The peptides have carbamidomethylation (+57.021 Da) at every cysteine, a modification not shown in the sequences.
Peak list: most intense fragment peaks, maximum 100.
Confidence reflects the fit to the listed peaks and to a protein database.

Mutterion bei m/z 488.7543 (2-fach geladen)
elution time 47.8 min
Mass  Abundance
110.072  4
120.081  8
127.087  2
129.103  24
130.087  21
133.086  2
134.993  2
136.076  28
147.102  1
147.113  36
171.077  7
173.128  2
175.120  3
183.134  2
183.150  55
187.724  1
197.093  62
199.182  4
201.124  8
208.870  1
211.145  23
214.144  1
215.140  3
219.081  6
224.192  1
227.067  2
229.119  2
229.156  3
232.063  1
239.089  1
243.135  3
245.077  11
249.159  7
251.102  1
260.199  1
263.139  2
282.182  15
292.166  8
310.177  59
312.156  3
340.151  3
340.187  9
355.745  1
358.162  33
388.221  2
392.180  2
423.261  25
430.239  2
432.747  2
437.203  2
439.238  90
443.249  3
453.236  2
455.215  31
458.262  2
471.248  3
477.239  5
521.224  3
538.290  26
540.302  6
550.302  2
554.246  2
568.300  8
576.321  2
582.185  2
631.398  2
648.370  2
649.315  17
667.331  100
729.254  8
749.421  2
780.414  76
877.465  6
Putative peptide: [Acetyl]-GPLEDIYK, probability 99%
Molecular formula: C45H69N9O15; Calculated monoisotopic mass: 975.4913 Da; Precursor mass error: +2.8 ppm; Intensity explained: 87%; Source protein: Rho guanine nucleotide exchange factor 38 (ARHGEF38, Q9NXL2); Protein positions: 178-185; Species: Homo sapiens; Stretches of unproven order: none
Peak identities: 667.331 b(6); 439.238 y(7)²⁺; 780.414 y(6); 197.093 b(2); 310.177 b(3); 183.150 int PL-CO; 147.113 y(1); 358.162 int LED; 455.215 int PLED; 136.076 Imm-Y; 538.290 y(4); 423.261 y(3); 129.103 y(1)-H2O; 211.145 int PL; 130.087 y(1)-NH3; 649.315 b(6)-H2O; 282.182 a(3); 245.077 int ED; 340.187 int PLE; 568.300 int PLEDI; 292.166 b(3)-H2O; 201.124 int DI-CO; 877.465 y(7); 215.140 int LE-CO; 243.135 int LE; 340.151 int LED-H2O; 521.224 int EDIY; 471.248 int LEDI; 229.119 int DI; 554.246 b(5); 392.180 int DIY; 227.067 int ED-H2O

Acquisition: This sample is of Homo sapiens origin. The protease here was trypsin. Ions fragmented via HCD.